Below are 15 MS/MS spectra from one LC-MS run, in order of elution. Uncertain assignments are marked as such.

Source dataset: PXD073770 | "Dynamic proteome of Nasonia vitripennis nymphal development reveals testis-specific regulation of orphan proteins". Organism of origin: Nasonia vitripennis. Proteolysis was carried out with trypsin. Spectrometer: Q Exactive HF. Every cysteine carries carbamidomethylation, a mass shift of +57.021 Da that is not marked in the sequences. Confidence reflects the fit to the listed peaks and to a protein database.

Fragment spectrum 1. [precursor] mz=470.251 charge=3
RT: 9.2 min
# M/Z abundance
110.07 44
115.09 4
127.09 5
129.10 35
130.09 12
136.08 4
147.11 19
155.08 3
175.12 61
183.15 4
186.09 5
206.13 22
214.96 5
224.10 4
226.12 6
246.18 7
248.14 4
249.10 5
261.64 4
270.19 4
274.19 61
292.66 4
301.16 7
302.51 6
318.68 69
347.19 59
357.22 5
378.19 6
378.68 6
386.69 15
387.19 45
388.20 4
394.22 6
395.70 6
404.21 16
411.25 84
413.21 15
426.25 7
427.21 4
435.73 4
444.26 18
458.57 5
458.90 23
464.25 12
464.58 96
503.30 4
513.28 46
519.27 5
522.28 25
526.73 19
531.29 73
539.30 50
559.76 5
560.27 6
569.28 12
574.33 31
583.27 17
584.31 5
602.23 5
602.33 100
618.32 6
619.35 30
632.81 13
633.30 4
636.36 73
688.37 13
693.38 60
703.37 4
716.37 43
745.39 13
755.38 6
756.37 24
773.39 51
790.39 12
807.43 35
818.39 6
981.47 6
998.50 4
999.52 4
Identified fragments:
y1	175.12
y2	274.19
y3	411.25
y3^2	206.13
y4	539.30
y5	636.36
y5^2	318.68
y6	693.38
y6^2	347.19
y7	807.43
y7^2	404.21
b2	270.19
b3	357.22
b4	444.26
b5	531.29
b6	602.33
b7	716.37
b8	773.39
b10	998.50
y3-NH3	394.22
y4-NH3	522.28
y4-NH3^2	261.64
y7-NH3	790.39
y7-NH3^2	395.70
b2-NH3^2	127.09
b4-H2O	426.25
b5-H2O	513.28
b6-H2O	584.31
b6-H2O^2	292.66
b8-H2O	755.38
b8-NH3	756.37
b8-H2O^2	378.19
b8-NH3^2	378.68
b9-NH3^2	427.21
b10-NH3	981.47
a5	503.30
a6	574.33
a7	688.37
a8	745.39
precursor-H2O^3	464.25
precursor-NH3^3	464.58
internal GP	155.08
internal AN	186.09
internal PQ	226.12
H immonium	110.07
Best match: RISSSANGPQHVR
Confidence: 99%
PTMs: none
Theoretical neutral mass: 1407.7331 Da
Source protein: Serpin domain-containing protein (A0A7M7QHV4)
Location: 55-67
Organism: Nasonia vitripennis
Residues whose order the peaks leave open: R1-I2

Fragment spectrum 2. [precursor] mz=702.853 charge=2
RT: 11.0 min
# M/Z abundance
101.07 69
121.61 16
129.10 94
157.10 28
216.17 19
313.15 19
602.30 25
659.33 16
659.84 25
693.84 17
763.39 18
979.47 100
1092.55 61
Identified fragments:
y7	763.39
y9	979.47
y10	1092.55
y12^2	659.33
b3	313.15
y1-H2O	129.10
y11-NH3^2	602.30
a2	157.10
precursor-H2O^2	693.84
Q immonium	101.07
Best match: SPQLSETSNGKEK
Confidence: 90%
PTMs: none
Theoretical neutral mass: 1403.6892 Da
Residues whose order the peaks leave open: P2-Q3, S5-E6, T7-K13

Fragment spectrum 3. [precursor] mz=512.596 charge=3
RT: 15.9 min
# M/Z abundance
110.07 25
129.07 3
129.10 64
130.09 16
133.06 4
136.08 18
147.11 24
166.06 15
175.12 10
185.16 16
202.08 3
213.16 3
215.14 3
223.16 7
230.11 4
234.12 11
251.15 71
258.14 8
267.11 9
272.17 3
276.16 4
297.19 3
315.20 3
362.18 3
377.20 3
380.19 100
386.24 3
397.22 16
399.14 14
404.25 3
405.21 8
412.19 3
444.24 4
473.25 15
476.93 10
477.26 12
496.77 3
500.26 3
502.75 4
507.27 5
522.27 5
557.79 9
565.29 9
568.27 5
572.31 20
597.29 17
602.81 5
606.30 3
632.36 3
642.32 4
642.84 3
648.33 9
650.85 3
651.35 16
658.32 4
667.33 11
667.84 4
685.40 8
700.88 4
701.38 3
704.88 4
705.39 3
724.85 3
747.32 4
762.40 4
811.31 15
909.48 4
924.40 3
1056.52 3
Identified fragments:
y1	175.12
y2	272.17
y4	473.25
y5	572.31
y6	685.40
y8	909.48
y9	1056.52
y10^2	597.29
b2	129.07
b3	230.11
y10-CH4SO^2	565.29
H immonium	110.07
Best match: AGTIHM[Oxidation]SHLVSNPR
Confidence: 99%
PTMs: oxidation on M6
Theoretical neutral mass: 1534.7674 Da
Source protein: Inositol 2-dehydrogenase (100120331, A0A7M7HEE9)
Location: 55-68
Organism: Nasonia vitripennis
Residues whose order the peaks leave open: A1-G2, S7-H8, S11-N12

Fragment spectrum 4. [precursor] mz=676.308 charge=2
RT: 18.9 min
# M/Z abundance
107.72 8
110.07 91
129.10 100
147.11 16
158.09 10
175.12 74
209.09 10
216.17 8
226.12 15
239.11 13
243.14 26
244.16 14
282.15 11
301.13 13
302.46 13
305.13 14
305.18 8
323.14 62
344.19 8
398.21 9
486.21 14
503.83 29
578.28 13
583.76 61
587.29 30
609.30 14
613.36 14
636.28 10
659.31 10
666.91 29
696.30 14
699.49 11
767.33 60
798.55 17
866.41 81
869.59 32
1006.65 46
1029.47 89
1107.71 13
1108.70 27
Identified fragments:
y1	175.12
y6	696.30
y7	767.33
y8	866.41
y9	1029.47
y10^2	583.76
b3	323.14
b4	486.21
b3-H2O	305.13
a2	158.09
internal HY	301.13
H immonium	110.07
Best match: NAHYVASTSMDR
Confidence: 99%
PTMs: none
Theoretical neutral mass: 1350.5986 Da
Source protein: Pre-mRNA-processing factor 19 (A0A7M7Q106)
Location: 484-495
Organism: Nasonia vitripennis
Residues whose order the peaks leave open: N1-A2, S7-D11
Probable co-eluting peptide: NKTHAVIVALKR [z=2] - b2 243.14, b3 344.19, y6 699.49, y7 798.55, y8 869.59, y9 1006.65

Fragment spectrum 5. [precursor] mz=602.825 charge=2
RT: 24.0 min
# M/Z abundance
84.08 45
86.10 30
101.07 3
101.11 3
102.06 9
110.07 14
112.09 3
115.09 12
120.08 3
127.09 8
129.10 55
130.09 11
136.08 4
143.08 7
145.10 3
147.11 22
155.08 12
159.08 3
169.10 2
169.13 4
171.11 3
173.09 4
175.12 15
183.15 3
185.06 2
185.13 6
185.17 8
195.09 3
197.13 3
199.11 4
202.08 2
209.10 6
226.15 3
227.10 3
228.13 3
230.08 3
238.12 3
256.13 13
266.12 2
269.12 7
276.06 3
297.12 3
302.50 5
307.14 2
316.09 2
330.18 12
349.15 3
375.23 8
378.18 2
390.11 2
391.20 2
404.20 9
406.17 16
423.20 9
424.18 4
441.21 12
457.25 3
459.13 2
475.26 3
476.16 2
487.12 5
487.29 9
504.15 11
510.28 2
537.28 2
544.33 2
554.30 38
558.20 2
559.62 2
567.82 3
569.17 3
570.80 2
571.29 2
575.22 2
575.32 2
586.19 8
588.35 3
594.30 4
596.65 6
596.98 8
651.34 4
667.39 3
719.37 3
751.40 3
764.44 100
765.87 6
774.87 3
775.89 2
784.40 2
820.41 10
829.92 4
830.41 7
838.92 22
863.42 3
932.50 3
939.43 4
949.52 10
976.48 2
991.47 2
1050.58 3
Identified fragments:
y1	175.12
y4	457.25
y5	554.30
y6	667.39
y7	764.44
y9	949.52
y9^2	475.26
b2	155.08
b3	256.13
b5	441.21
b7	651.34
y5-NH3	537.28
y9-NH3	932.50
b3-H2O	238.12
b5-H2O	423.20
b5-NH3	424.18
a2	127.09
a3	228.13
precursor-NH3^2	594.30
L/I immonium	86.10
Q immonium	101.07
R-NH3 immonium	112.09
Best match: GPTGQPLPPANR
Confidence: 99%
PTMs: none
Theoretical neutral mass: 1203.6360 Da
Source protein: Protein transport protein SEC23 (100114786, A0A7M7GDQ9)
Location: 219-230
Organism: Nasonia vitripennis
Residues whose order the peaks leave open: G1-P2, G4-Q5, P9-N11

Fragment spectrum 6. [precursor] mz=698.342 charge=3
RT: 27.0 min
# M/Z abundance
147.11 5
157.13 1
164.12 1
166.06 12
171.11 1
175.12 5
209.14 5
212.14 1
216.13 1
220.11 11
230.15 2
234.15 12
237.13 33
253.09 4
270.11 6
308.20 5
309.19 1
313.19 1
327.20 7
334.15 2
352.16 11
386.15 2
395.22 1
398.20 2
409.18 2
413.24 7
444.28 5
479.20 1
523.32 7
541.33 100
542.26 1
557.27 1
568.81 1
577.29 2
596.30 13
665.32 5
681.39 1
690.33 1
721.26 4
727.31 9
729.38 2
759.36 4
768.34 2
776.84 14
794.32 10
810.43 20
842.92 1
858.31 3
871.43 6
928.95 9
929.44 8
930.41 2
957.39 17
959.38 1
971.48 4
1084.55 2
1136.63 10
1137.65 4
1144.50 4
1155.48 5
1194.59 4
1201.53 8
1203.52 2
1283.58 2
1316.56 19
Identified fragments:
y1	147.11
y2	234.15
y4	444.28
y5	541.33
y8	810.43
y11	1136.63
y11^2	568.81
y15^2	842.92
y16^2	871.43
y17^2	928.95
y18^3	665.32
b2	237.13
b3	352.16
b4	409.18
b7	794.32
b8	957.39
b8^2	479.20
b10	1155.48
b11	1283.58
b14^2	776.84
y2-H2O	216.13
y5-H2O	523.32
b3-H2O	334.15
a2	209.14
internal TK-H2O	212.14
internal TK	230.15
internal HD	253.09
internal DGP	270.11
internal PPI	308.20
internal PTK-H2O	309.19
internal PTK	327.20
internal PCQ	386.15
internal KPGD	398.20
internal PTKPGD	596.30
Best match: VHDGPCQYPTKPGDPPISK
Confidence: 99%
PTMs: only the fixed ones
Theoretical neutral mass: 2092.0048 Da
Residues whose order the peaks leave open: P5-Q7, P9-T10, P12-D14, P16-I17

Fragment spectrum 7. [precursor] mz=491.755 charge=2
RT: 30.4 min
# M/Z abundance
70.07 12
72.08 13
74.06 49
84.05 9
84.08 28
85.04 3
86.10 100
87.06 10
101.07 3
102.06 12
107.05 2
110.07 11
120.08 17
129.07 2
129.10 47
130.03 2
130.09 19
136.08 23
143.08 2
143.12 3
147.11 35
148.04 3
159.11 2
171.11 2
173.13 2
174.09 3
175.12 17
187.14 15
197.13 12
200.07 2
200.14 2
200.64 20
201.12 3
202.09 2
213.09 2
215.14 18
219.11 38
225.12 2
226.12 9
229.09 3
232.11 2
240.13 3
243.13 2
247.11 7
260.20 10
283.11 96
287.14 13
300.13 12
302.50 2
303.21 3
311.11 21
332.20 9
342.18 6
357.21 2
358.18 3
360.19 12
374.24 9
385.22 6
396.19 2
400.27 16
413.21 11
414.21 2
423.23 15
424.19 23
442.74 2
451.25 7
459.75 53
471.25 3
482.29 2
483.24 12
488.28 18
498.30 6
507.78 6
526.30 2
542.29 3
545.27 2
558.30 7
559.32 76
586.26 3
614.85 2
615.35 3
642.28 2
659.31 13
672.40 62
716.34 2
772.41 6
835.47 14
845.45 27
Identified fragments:
y1	147.11
y2	260.20
y3	374.24
y4	488.28
y5	559.32
y6	672.40
y7	835.47
b2	311.11
b3	424.19
y1-H2O	129.10
y1-NH3	130.09
y3-NH3	357.21
y4-NH3	471.25
y5-NH3	542.29
b2-CH4SO	247.11
b3-CH4SO	360.19
b5-CH4SO	545.27
a2	283.11
a3	396.19
precursor-CH4SO^2	459.75
precursor-NH3^2	483.24
internal NN	229.09
internal ANN	300.13
internal NNL	342.18
internal LANN	413.21
K-NH3 immonium	84.08
L/I immonium	86.10
N immonium	87.06
Y immonium	136.08
Best match: M[Oxidation]YLANNLK
Confidence: 99%
PTMs: oxidation on M1
Theoretical neutral mass: 981.4954 Da
Residues whose order the peaks leave open: none

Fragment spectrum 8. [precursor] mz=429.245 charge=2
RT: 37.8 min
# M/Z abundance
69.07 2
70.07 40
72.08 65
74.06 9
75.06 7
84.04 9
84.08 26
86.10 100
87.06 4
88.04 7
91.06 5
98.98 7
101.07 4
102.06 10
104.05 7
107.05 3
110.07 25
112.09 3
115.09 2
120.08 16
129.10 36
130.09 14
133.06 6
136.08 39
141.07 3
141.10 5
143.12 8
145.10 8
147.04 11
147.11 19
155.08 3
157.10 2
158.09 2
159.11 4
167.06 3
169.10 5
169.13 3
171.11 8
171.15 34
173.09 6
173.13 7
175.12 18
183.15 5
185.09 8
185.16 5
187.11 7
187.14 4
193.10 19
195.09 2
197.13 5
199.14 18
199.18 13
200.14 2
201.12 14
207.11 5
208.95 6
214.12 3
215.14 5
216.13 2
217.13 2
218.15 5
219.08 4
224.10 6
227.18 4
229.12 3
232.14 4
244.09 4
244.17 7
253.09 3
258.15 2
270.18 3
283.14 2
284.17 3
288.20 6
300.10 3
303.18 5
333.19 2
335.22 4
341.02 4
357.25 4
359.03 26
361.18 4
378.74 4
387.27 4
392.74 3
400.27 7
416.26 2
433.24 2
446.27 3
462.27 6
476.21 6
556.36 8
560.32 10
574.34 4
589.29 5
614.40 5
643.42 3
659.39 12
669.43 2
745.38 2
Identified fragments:
y1	175.12
y2	288.20
y3	387.27
y5	614.40
b2	244.09
y1-NH3	158.09
a1	88.04
V immonium	72.08
Q-NH3 immonium	84.04
L/I immonium	86.10
N immonium	87.06
Q immonium	101.07
R-NH3 immonium	112.09
Best match: DQNLVLR
Confidence: 50%
Lower-ranked matches: another sequence or form 50%
Probable co-eluting peptide: IGVLDEGR [z=2] - b2 171.11, y2 232.14, b3 270.18, y3 361.18, y4 476.21, y5 589.29, y7 745.38

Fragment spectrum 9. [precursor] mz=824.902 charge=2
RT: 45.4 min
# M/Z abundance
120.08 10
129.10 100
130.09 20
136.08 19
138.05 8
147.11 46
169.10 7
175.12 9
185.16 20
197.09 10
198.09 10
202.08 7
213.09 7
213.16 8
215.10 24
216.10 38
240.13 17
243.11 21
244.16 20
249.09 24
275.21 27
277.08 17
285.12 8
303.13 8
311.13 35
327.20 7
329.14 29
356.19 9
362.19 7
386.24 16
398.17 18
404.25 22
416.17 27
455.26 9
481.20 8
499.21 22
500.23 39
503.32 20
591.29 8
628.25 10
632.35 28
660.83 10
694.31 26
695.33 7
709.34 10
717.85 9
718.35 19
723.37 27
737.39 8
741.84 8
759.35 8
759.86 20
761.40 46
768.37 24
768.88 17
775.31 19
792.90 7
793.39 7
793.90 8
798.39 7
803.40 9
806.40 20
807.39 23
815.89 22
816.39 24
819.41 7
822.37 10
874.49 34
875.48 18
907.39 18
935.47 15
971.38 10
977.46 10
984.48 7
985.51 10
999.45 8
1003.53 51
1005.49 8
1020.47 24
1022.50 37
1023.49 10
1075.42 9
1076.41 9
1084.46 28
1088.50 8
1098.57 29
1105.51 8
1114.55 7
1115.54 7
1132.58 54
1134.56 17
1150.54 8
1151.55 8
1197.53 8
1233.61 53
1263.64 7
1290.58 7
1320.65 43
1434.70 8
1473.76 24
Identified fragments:
y1	147.11
y2	275.21
y3	404.25
y4	503.32
y5	632.35
y6	761.40
y7	874.49
y8	1003.53
y9	1132.58
y10	1233.61
y11	1320.65
y11^2	660.83
y12	1434.70
y12^2	717.85
y13^2	768.37
b2	215.10
b3	329.14
b4	416.17
b7	775.31
y1-H2O	129.10
y1-NH3	130.09
y3-H2O	386.24
y8-H2O	985.51
y9-H2O	1114.55
y9-NH3	1115.54
y12-NH3^2	709.34
y13-NH3^2	759.86
b2-H2O	197.09
b3-H2O	311.13
b4-H2O	398.17
b5-H2O	499.21
b6-H2O	628.25
precursor-H2O^2	815.89
precursor-NH3^2	816.39
internal TN-H2O	198.09
internal NS	202.08
internal TN	216.10
internal TNS-H2O	285.12
internal TNS	303.13
Best match: [Acetyl]-ATNSTEEIEEVEKK
Confidence: 99%
PTMs: acetylation on the N-terminus
Theoretical neutral mass: 1647.7839 Da
Source protein: eIF-4F 25 kDa subunit (A0A7M7PZS1)
Location: 2-15
Organism: Nasonia vitripennis
Residues whose order the peaks leave open: none

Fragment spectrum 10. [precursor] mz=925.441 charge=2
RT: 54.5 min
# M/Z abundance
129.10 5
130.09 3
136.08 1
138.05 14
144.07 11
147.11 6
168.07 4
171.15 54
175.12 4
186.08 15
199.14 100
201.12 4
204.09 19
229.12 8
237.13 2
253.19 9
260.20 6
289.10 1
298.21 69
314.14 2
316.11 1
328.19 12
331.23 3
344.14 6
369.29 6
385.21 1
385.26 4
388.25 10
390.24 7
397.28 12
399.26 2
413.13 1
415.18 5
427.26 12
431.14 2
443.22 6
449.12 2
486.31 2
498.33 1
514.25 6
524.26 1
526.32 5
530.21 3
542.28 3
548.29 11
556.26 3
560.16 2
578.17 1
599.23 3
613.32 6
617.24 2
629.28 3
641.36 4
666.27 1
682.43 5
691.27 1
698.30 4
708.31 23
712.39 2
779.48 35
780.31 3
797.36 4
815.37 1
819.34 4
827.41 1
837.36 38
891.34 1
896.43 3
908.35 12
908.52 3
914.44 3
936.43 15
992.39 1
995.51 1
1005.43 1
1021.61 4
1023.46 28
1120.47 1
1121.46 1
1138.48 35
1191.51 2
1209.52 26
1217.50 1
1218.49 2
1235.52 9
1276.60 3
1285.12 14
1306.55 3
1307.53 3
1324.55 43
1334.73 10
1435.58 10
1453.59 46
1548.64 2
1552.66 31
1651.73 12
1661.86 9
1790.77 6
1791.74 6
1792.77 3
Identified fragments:
y1	147.11
y2	260.20
y3	331.23
y4	388.25
y5	548.29
y6	708.31
y7	837.36
y8	936.43
y9	1023.46
y10	1138.48
y11	1209.52
y12	1324.55
y13	1453.59
y14	1552.66
y15	1651.73
b2	199.14
b3	298.21
b4	397.28
b5	526.32
b7	712.39
b8	827.41
b9	914.44
y1-H2O	129.10
y1-NH3	130.09
y7-H2O	819.34
y10-H2O	1120.47
y10-NH3	1121.46
y11-H2O	1191.51
y12-H2O	1306.55
y13-H2O	1435.58
b9-H2O	896.43
b10-H2O	995.51
a2	171.15
a4	369.29
a5	498.33
internal VE-CO	201.12
internal VE	229.12
internal CGA	289.10
internal EDA	316.11
internal VVE	328.19
internal VED	344.14
internal VEDA	415.18
internal VVVE	427.26
internal EDAD	431.14
internal VVED	443.22
internal CCGA	449.12
Best match: VVVVEDADSVECCGALK
Confidence: 99%
PTMs: only the fixed ones
Theoretical neutral mass: 1848.8598 Da
Source protein: Glycerol-3-phosphate dehydrogenase [NAD(+)] (A0A7M7H7T6)
Location: 190-206
Organism: Nasonia vitripennis
Residues whose order the peaks leave open: none

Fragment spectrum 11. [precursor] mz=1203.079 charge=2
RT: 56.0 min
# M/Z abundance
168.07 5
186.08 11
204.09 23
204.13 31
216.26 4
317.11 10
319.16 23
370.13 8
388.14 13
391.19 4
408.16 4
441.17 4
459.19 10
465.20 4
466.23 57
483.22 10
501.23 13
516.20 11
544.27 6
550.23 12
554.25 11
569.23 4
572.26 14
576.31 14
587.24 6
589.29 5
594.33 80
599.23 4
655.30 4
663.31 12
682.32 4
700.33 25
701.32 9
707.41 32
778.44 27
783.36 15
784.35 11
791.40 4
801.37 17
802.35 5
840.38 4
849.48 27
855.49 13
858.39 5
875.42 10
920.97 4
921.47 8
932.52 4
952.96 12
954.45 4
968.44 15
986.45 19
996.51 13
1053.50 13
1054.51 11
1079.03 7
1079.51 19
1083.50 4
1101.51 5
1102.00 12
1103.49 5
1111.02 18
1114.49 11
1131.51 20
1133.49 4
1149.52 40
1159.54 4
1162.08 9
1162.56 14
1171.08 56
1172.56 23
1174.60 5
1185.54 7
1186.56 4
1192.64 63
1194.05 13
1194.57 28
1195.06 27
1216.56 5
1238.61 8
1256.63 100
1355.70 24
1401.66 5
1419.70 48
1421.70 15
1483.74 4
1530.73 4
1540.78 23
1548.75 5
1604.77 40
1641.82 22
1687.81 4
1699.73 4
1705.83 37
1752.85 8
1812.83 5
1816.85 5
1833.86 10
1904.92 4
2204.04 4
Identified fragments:
y2	204.13
y3	319.16
y4	466.23
y5	594.33
y6	707.41
y7	778.44
y8	849.48
y9	996.51
y11	1256.63
y12	1419.70
y14	1604.77
y15	1705.83
y16	1833.86
y17	1904.92
y17^2	952.96
y21^2	1111.02
b6	501.23
b7	572.26
b8	700.33
b9	801.37
b10	858.39
b11	986.45
b12	1149.52
b21^2	1101.51
y5-H2O	576.31
y9-CH4SO	932.52
y11-CH4SO	1192.64
y11-H2O	1238.61
y12-CH4SO	1355.70
y13-NH3	1530.73
y14-CH4SO	1540.78
y15-CH4SO	1641.82
y15-H2O	1687.81
y16-NH3	1816.85
y21-H2O^2	1102.00
b6-H2O	483.22
b7-H2O	554.25
b8-H2O	682.32
b9-H2O	783.36
b9-NH3	784.35
b10-H2O	840.38
b11-H2O	968.44
b12-H2O	1131.51
a7	544.27
precursor-CH4SO^2	1171.08
precursor-NH3^2	1194.57
internal GGSD	317.11
internal KFD	391.19
internal PYM[Oxidation]	408.16
internal PYM[Oxidation]AA	550.23
internal PYM[Oxidation]AAI	663.31
Best match: LAGGSDAQTGQYPYM[Oxidation]AAIKFDGK
Confidence: 99%
PTMs: oxidation on M15
Theoretical neutral mass: 2404.1369 Da
Source protein: Peptidase S1 domain-containing protein (100114610, A0A7M7IQW6)
Location: 27-49
Organism: Nasonia vitripennis
Residues whose order the peaks leave open: L1-A2, G3-D6, P13-Y14, G22-K23

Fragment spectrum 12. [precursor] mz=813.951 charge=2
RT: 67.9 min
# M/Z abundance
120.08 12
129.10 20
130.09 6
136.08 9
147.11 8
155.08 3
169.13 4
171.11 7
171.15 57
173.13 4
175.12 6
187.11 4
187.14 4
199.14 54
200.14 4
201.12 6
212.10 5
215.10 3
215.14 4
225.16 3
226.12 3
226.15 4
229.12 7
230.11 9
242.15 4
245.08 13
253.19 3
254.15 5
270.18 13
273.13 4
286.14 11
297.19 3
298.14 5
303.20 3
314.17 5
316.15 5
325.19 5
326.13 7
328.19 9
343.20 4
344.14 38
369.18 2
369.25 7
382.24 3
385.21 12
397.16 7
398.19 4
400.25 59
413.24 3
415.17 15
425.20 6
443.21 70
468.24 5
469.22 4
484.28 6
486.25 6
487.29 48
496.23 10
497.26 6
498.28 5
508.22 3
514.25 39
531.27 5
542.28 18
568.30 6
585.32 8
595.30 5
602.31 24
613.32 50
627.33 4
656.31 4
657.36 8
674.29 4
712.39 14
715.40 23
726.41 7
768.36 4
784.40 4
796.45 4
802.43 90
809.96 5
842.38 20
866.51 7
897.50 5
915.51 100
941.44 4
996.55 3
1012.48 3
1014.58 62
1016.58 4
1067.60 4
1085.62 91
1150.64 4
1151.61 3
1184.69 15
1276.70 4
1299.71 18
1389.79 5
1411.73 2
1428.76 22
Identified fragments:
y1	147.11
y3	303.20
y4	400.25
y5	487.29
y6	602.31
y7	715.40
y8	802.43
y9	915.51
y10	1014.58
y11	1085.62
y12	1184.69
y13	1299.71
y14	1428.76
b2	199.14
b3	328.19
b4	443.21
b5	542.28
b6	613.32
b7	712.39
y1-H2O	129.10
y1-NH3	130.09
y9-H2O	897.50
y11-H2O	1067.60
y14-NH3	1411.73
b4-H2O	425.20
b6-H2O	595.30
a2	171.15
a6	585.32
internal PG	155.08
internal VA	171.11
internal IS-CO	173.13
internal DV-CO	187.11
internal IS	201.12
internal DV	215.10
internal VE	229.12
internal ED	245.08
internal PGV	254.15
internal VAV	270.18
internal DVA	286.14
internal SID-H2O	298.14
internal SID	316.15
internal VED-H2O	326.13
internal VED	344.14
internal DVAV	385.21
Best match: VVEDVAVISIDSPGVK
Confidence: 99%
PTMs: none
Theoretical neutral mass: 1625.8876 Da
Source protein: Trifunctional enzyme subunit alpha, mitochondrial (A0A7M7GF85)
Location: 46-61
Organism: Nasonia vitripennis
Residues whose order the peaks leave open: G14-V15

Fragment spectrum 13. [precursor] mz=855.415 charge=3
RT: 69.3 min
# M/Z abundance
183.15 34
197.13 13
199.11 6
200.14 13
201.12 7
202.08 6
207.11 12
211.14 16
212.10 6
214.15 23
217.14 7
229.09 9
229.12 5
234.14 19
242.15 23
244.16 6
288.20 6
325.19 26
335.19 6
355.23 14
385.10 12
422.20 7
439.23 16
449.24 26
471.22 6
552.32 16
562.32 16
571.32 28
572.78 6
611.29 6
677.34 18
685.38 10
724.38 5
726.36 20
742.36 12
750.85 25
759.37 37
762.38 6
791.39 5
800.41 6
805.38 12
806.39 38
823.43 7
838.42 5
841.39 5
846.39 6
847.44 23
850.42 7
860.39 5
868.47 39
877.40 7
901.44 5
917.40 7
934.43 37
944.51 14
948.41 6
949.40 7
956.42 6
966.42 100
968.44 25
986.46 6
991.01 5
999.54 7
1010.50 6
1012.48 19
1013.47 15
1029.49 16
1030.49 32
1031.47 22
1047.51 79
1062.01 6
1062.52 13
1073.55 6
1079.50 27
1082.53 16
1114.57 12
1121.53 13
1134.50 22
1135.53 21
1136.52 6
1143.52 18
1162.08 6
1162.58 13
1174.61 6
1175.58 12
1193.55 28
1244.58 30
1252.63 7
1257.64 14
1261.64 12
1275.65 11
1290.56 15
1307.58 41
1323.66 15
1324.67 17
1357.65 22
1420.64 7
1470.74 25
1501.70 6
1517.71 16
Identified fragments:
y2	234.14
y3	335.19
y4	449.24
y5	562.32
y6	677.34
y7	806.39
y8	966.42
y9	1079.50
y10	1193.55
y11	1307.58
y13	1517.71
y13^2	759.37
b7	805.38
b8	934.43
b9	1047.51
b10^2	572.78
b11	1257.64
y8-H2O	948.41
y8-NH3	949.40
y11-NH3	1290.56
y13-NH3^2	750.85
b8-NH3	917.40
b9-H2O	1029.49
b9-NH3	1030.49
b14-NH3^2	791.39
internal LP-CO	183.15
internal LD-CO	201.12
internal LP	211.14
internal NN	229.09
internal LD	229.12
internal PIN	325.19
internal PINN	439.23
internal PINNL	552.32
Best match: GLDNKNYELPINNLCEDINTSK
Confidence: 99%
PTMs: only the fixed ones
Theoretical neutral mass: 2563.2224 Da
Source protein: Calcyclin-binding protein (103317197, A0A7M7HEU3)
Location: 118-139
Organism: Nasonia vitripennis
Residues whose order the peaks leave open: G1-Y7, S21-K22

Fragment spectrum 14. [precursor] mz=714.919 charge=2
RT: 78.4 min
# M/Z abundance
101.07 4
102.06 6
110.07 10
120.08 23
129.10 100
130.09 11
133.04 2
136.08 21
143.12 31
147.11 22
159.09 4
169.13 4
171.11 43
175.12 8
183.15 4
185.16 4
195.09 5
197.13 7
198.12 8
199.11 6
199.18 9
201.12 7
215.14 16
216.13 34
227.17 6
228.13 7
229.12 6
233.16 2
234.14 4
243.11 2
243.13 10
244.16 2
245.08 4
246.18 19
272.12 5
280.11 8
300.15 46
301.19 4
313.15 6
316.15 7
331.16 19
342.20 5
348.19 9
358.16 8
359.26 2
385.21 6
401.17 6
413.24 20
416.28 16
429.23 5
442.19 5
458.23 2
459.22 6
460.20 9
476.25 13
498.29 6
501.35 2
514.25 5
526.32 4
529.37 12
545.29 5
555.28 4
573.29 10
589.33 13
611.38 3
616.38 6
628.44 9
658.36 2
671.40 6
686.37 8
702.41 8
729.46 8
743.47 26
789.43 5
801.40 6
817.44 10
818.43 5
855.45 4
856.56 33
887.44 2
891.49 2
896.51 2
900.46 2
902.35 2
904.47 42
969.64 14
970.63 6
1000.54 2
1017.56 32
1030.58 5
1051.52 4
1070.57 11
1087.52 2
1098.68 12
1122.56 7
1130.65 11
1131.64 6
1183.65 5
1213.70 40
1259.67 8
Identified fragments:
y1	147.11
y2	246.18
y3	359.26
y4	416.28
y5	529.37
y6	628.44
y7	743.47
y8	856.56
y9	969.64
y10	1098.68
y11	1213.70
y12^2	671.40
b2	216.13
b3	331.16
b4	460.20
b5	573.29
b6	686.37
b7	801.40
b8	900.46
b10	1070.57
b11	1183.65
y1-H2O	129.10
y1-NH3	130.09
b2-H2O	198.12
b2-NH3	199.11
b3-H2O	313.15
b4-H2O	442.19
b5-H2O	555.28
a5	545.29
internal LID	342.20
internal DEL	358.16
internal DVLG	385.21
E immonium	102.06
Best match: SKDELIDVLGIVK
Confidence: 99%
PTMs: none
Theoretical neutral mass: 1427.8235 Da
Source protein: Replication protein A subunit (A0A7M7PZZ0)
Location: 300-312
Organism: Nasonia vitripennis
Residues whose order the peaks leave open: none
Probable co-eluting peptide: AVEILSDIIQNSK [z=2] - b2 171.11, y2 234.14, b3 300.15, y3 348.19, b4 413.24, y4 476.25, b5 526.32, y5 589.33, y6 702.41, y7 817.44, y8 904.47, y9 1017.56

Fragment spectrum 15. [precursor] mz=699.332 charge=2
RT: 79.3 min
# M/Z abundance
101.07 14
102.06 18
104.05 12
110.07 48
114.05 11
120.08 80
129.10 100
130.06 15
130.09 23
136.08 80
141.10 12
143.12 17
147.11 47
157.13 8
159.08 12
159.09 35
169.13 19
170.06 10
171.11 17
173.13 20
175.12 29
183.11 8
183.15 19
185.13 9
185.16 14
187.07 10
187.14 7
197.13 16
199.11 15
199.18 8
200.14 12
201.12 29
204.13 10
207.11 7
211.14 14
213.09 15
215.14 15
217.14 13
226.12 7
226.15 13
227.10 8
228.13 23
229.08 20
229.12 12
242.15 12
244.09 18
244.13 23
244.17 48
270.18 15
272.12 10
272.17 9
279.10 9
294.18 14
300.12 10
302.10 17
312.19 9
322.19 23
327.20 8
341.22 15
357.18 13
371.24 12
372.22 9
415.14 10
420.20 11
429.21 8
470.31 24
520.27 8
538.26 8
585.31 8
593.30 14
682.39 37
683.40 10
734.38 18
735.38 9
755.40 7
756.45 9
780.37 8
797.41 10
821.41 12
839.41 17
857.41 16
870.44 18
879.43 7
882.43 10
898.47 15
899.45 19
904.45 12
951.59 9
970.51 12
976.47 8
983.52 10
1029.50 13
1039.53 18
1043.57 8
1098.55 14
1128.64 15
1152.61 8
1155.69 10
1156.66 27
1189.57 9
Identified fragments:
y1	147.11
y6	755.40
y7	870.44
y8	983.52
y9	1098.55
b1	114.05
b2	229.08
b3	300.12
b4	415.14
y1-H2O	129.10
y1-NH3	130.09
a3	272.12
F immonium	120.08
Best match: [Acetyl]-ADADLDDFFAKK
Confidence: 99%
PTMs: acetylation on the N-terminus
Theoretical neutral mass: 1396.6511 Da
Source protein: Protein CDV3 homolog (100122091, A0A7M7GFK5)
Location: 2-13
Organism: Nasonia vitripennis
Residues whose order the peaks leave open: D7-K11